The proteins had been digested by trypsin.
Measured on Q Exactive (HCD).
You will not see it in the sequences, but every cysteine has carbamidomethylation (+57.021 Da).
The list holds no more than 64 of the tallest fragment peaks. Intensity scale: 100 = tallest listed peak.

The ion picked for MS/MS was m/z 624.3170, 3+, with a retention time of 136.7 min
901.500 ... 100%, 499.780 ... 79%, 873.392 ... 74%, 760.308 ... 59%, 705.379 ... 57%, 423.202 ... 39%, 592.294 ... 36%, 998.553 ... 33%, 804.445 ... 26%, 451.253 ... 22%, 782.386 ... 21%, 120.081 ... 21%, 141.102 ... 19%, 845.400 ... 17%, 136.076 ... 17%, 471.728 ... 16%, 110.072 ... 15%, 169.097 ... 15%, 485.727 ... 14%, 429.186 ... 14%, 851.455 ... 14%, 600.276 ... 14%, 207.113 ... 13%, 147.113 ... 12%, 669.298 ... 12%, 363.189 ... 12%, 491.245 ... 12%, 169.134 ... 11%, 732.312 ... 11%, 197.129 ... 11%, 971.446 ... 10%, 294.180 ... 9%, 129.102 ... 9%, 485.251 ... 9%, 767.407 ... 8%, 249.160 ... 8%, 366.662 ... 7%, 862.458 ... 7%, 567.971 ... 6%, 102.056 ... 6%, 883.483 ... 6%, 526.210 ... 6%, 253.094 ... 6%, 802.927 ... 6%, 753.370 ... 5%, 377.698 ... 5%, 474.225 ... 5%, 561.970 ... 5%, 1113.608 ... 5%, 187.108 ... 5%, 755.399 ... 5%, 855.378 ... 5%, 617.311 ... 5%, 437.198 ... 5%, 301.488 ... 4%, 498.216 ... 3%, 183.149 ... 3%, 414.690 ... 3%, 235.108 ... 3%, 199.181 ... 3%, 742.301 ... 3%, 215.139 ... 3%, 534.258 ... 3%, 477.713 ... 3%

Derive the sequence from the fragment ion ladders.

Given a precursor m/z of 624.3170 and a charge of 3+, the neutral mass equals 1869.929 Da.

y ladder as read from the C-terminus, with water plus a proton (19.018) as the base:
y1 147.113: +128.095 = K
y3 363.189: +216.076 = a mass that would fit D + T, or E + S
y4 491.245: +128.056 = Q
y5 592.294: +101.049 = T
y6 705.379: +113.085 = L/I
y7 804.445: +99.066 = V
y8 901.500: +97.055 = P
y9 998.553: +97.053 = P
Delta (MH+ - last y): 872.38 = residues not identified by this step

b ions, from the N-terminus, starting at a proton (1.007):
b2 235.108: +234.101 = a mass that would fit A + Y, or F + S, or H + P
b4 485.251: +250.143 = a mass that would fit H + L/I
b5 600.276: +115.025 = D
b6 760.308: +160.032 = C(+57.02)
b7 873.392: +113.084 = L/I

The steps fix {234.101}{250.143}DCLPPVLTQ{216.076}K, where a mass stands for residues that they leave open. Mass does not tell L from I, so L stands for either.

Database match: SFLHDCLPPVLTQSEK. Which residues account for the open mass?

SF weighs 234.100, for the gap of 234.101.
LH weighs 250.143, for the gap of 250.143.
SE weighs 216.075, for the gap of 216.076.
Total: 1869.929 Da calculated, 1869.929 Da from the precursor.

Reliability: high, 99%
Peak annotations: immonium E at 102.056, immonium H at 110.072, immonium F at 120.081, y1-H2O at 129.102, y1 at 147.113, internal-PV-CO at 169.134, internal-PV at 197.129, a2 at 207.113, internal-LT at 215.139, b2 at 235.108, internal-HD at 253.094, internal-PPV at 294.180, y3 at 363.189, b7^2+ at 437.198, y8^2+ at 451.253, b4 at 485.251, b8^2+ at 485.727, y4 at 491.245, y9^2+ at 499.780, internal-LHDC at 526.210, b9^2+ at 534.258, y5 at 592.294, b5 at 600.276, y6 at 705.379, a6 at 732.312, b6-H2O at 742.301, y13-H2O^2+ at 753.370, b6 at 760.308, y7 at 804.445, a7 at 845.400, b7-H2O at 855.378, b7 at 873.392, y8-H2O at 883.483, y8 at 901.500, y9 at 998.553